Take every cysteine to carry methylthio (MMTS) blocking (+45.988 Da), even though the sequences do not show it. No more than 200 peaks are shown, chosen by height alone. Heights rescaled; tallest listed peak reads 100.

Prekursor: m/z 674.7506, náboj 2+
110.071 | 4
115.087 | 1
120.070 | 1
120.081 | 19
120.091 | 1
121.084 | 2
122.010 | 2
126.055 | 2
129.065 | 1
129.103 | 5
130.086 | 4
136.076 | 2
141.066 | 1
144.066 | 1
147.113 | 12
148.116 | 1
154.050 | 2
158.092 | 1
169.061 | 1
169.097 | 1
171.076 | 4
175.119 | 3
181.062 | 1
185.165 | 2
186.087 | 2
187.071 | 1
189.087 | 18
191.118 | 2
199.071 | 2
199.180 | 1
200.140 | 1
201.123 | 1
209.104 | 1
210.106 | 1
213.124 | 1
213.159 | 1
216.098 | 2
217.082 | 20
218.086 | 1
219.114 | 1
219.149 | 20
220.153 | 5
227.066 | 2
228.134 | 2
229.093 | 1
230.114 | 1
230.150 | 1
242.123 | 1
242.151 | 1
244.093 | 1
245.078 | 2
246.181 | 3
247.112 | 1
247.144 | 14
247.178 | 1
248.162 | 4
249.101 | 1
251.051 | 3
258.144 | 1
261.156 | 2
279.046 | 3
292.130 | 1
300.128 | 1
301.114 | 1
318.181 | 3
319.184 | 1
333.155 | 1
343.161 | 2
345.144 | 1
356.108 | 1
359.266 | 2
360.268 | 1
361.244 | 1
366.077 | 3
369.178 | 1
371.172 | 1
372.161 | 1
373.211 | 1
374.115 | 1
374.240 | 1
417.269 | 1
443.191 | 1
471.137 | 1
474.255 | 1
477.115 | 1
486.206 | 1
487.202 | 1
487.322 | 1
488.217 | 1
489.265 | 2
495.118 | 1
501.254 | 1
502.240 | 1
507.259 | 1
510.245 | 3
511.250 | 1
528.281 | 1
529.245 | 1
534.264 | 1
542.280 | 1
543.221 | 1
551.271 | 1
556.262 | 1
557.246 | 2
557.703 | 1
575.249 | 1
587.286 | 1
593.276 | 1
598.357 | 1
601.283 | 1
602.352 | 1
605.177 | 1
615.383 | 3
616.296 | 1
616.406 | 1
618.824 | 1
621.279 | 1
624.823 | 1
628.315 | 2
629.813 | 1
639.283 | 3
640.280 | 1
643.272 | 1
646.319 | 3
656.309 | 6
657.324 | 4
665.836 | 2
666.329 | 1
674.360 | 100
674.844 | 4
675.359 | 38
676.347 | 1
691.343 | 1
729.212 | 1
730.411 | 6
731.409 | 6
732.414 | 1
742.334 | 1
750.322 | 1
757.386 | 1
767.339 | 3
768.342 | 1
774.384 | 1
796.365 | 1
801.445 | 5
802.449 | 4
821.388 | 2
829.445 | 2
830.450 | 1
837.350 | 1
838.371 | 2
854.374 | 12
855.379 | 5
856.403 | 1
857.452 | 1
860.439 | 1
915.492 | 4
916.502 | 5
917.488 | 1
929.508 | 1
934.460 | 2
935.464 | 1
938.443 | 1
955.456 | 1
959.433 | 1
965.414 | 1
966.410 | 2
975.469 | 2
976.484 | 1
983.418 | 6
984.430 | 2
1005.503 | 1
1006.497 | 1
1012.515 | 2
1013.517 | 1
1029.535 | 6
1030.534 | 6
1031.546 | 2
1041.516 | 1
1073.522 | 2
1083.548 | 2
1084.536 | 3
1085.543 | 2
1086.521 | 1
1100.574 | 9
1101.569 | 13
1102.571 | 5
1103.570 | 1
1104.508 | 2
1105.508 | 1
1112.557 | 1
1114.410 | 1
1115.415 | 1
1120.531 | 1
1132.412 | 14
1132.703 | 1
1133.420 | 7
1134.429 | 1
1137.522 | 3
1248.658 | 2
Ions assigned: 129.103 y1-H2O, 130.086 y1-NH3, 147.113 y1, 148.116 y1 iso1, 189.087 a2, 199.071 b2-H2O, 217.082 b2, 218.086 b2 iso1, 230.150 y2-H2O, 248.162 y2, 361.244 y3, 366.077 b3, 477.115 b4-H2O, 495.118 b4, 510.245 y4, 511.250 y4 iso1, 557.703 y9-H2O 2+, 621.279 y5-H2O, 639.283 y5, 640.280 y5 iso1, 750.322 y6-NH3, 767.339 y6, 768.342 y6 iso1, 837.350 y7-NH3, 854.374 y7, 855.379 y7 iso1, 965.414 y8-H2O, 966.410 y8-H2O iso1, 983.418 y8, 984.430 y8 iso1, 1114.410 y9-H2O, 1115.415 y9-H2O iso1, 1132.412 y9, 1133.420 y9 iso1, 1134.429 y9 iso2
Possible identities:
  SECESQECITK - very high
Formula: C50H85N13O22S4
Calculated monoisotopic mass: 1347.4815 Da
Matched intensity: 23%
Backbone bonds with an ion: 9 of 10
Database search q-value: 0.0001
Likely interfering peptide: VFANNADQQLVK [z=2] - 246.181 y2, 247.144 b2, 318.181 b3, 359.266 y3, 487.322 y4, 615.383 y5, 730.411 y6, 801.445 y7, 915.492 y8, 1029.535 y9, 1100.574 y10

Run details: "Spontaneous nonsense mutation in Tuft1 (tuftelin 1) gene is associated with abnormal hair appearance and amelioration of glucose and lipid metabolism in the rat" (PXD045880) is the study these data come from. In terms of species, the sample is from Rattus norvegicus. Recorded for this sample: strain: BXH6 recombinant inbred; material: liver; genotype: Tuft1 nonsense mutant. For digestion, trypsin was used. Spectra from Orbitrap Exploris 480, fragmentation method HCD.